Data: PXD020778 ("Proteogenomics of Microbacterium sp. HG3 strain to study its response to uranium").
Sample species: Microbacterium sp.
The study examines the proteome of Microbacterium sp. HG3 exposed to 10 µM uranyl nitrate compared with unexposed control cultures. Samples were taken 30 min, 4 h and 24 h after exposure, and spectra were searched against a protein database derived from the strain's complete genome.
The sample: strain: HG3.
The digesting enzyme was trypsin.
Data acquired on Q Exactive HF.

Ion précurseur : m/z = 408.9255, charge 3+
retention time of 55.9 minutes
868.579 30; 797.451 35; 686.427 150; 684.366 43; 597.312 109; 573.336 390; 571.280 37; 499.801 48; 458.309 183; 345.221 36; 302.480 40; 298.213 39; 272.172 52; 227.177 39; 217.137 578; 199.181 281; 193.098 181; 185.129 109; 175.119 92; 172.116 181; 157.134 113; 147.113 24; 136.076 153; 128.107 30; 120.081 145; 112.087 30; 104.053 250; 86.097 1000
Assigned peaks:
mz,ion
86.097,immonium L/I
199.181,a2
175.119,y1
272.172,y2
499.801,y8 2+
684.366,y5-NH3
227.177,b2
298.213,b3
571.280,y4-NH3
797.451,y6-NH3
112.087,immonium R-NH3
Putative peptide: LLALLIC[+57.0215]RPR (prob. 0.80)